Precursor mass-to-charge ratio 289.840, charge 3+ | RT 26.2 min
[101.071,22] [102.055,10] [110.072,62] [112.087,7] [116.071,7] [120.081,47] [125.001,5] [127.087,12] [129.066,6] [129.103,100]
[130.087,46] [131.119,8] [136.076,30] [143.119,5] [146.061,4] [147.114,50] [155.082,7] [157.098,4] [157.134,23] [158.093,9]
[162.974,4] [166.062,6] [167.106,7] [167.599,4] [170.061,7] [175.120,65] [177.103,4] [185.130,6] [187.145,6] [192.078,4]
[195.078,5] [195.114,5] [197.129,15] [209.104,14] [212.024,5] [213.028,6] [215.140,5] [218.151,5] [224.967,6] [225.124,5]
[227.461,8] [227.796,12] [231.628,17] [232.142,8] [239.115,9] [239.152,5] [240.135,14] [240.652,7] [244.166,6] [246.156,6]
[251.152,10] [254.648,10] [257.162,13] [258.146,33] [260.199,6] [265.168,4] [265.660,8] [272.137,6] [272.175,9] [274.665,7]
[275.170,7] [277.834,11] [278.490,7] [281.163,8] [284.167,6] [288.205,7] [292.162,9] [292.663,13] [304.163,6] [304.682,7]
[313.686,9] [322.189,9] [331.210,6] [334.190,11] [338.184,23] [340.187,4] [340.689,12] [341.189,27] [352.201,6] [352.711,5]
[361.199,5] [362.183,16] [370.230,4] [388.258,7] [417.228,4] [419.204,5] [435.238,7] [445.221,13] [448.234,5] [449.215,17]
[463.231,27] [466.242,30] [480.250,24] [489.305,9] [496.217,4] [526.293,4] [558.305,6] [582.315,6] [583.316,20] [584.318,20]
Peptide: QLHTLQK 0.99
Modifications: none; Monoisotopic mass: 866.4974 Da; Backbone bonds with an ion: 6 of 6; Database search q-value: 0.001; Protein's organism: Homo sapiens; Precursor neutral mass: 866.498 Da; Stretches of unproven order: none
Marked peaks: 101.071 a1 | 110.072 immonium H | 129.103 y1-H2O | 130.087 y1-NH3 | 147.114 y1 | 225.124 b2-NH3 | 231.628 b4-H2O^2 | 257.162 y2-H2O | 258.146 y2-NH3 | 275.170 y2 | 284.167 precursor-NH3^3 | 304.682 y5-H2O^2 | 313.686 y5^2 | 352.201 b6-H2O^2 | 361.199 b6^2 | 362.183 b3-NH3 | 370.230 y6^2 | 388.258 y3 | 463.231 b4-NH3 | 480.250 b4 | 489.305 y4

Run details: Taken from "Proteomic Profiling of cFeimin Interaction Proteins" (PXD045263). Taxonomy: Homo sapiens. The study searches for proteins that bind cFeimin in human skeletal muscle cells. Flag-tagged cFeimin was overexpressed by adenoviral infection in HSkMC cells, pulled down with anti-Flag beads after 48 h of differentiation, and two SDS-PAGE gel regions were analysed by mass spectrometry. The sample: strain: HSkMC; material: skeletal muscle cells; genotype: overexpression of Flag-tagged cFeimin; treatment: adenoviral infection; bait Flag-cFeimin; time: 48 h differentiation; extract: anti-Flag (DYKDDDK) agarose pull-down; fraction: gel region 50-75 kDa. Protease used: trypsin. The spectra come from Orbitrap Fusion, and fragmentation was by HCD.